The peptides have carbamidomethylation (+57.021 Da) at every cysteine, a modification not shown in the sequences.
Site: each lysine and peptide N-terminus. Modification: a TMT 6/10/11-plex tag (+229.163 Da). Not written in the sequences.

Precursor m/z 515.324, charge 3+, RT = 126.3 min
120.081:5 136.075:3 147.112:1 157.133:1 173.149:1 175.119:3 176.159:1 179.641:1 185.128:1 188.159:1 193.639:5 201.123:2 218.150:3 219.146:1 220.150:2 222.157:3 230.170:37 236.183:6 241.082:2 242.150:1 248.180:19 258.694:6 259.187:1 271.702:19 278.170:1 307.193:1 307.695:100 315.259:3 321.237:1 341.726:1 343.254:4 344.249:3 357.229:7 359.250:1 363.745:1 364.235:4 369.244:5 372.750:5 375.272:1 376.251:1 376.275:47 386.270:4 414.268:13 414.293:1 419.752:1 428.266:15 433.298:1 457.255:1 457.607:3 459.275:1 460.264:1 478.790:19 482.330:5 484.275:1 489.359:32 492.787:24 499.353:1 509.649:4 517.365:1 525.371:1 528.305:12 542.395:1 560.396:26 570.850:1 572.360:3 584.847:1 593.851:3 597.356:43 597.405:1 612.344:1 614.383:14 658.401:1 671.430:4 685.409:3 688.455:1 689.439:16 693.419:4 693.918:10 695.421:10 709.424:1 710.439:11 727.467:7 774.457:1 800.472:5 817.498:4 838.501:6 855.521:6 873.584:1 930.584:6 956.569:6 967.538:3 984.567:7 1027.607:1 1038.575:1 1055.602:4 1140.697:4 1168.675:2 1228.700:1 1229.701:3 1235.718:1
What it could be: {"RLDIQEALK": 0.99}
PTMs: only the fixed ones
Chemical formula: C63[13C]8H124N16[15N]2O19
Bond coverage: 8 of 8
Neutral mass: 1542.950 Da
Ion assignments: {"376.275": "y1", "489.359": "y2", "560.396": "y3", "689.439": "y4", "817.498": "y5", "930.584": "y6", "386.270": "b1", "193.639": "b1++", "499.353": "b2", "614.383": "b3", "307.695": "b3++", "727.467": "b4", "364.235": "b4++", "855.521": "b5", "428.266": "b5++", "984.567": "b6", "492.787": "b6++", "1055.602": "b7", "528.305": "b7++", "584.847": "b8++", "359.250": "y1-NH3", "671.430": "y4-H2O", "800.472": "y5-NH3", "1027.607": "y7-H2O", "570.850": "y8-H2O++", "482.330": "b2-NH3", "597.356": "b3-NH3", "710.439": "b4-NH3", "838.501": "b5-NH3", "419.752": "b5-NH3++", "967.538": "b6-NH3", "484.275": "b6-NH3++", "1038.575": "b7-NH3", "956.569": "a6", "509.649": "parent-NH3+++", "157.133": "internal AL-CO", "185.128": "internal AL", "242.150": "internal IQ", "230.170": "whole tag"}

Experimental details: The sample analysed here came from Homo sapiens. Sample conditions: material: lung tissue; clinical group: never-smoker lung adenocarcinoma without EGFR or ALK alteration; extract: tryptic peptides, high-pH reversed-phase fraction, global proteome; fraction: 4. Digest: trypsin. Fragment spectra were generated by HCD and measured on Q Exactive.